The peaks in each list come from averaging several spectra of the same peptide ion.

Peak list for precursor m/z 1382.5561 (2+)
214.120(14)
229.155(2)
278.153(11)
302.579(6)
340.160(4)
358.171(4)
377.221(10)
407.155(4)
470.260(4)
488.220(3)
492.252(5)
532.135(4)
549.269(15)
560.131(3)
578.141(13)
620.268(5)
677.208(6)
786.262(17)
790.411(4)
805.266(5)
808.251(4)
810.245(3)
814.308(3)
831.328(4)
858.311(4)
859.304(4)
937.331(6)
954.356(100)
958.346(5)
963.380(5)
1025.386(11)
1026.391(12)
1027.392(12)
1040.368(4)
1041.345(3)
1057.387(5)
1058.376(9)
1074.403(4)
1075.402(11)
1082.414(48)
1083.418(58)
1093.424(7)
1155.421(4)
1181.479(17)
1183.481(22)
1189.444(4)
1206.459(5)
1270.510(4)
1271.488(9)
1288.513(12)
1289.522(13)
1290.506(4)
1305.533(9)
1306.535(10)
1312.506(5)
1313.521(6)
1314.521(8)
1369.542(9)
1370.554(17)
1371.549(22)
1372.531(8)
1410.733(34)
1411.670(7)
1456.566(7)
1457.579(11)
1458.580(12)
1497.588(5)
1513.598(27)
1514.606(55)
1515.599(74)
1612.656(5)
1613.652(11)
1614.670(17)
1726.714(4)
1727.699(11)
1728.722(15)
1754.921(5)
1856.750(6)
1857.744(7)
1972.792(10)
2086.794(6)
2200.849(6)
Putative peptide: NVGSFDNNDENVGSGMVGAPAC[Phospho]GDVMK
Match confidence: 90%
Modified residues: phosphorylation on C22 | Formula: C108H171N32O45PS3 | Theoretical neutral mass: 2763.0976 Da | Organism: Escherichia coli | Residues whose order the peaks leave open: N1-V2, G3-S4, F5-D6, N7-D9, E10-N11, G13-C22, M26-K27
Annotated peaks: b2 = 214.12, y2 = 278.15, b4-H2O = 340.16, b4 = 358.17, y3 = 377.22, int(GSFD) = 407.16, y4 = 492.25, y5 = 549.27, b6 = 620.27, y7-NH3 = 786.26, b8-NH3 = 831.33, b9 = 963.38, b10-H2O = 1074.40, b10-NH3 = 1075.40, b11-NH3 = 1189.44, b11 = 1206.46, b12-NH3 = 1288.51, b12-NH3 iso1 = 1289.52, b12-NH3 iso2 = 1290.51, b12 = 1305.53, b12 iso1 = 1306.54

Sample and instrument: Organism of origin: Escherichia coli. Precursors were fragmented using HCD.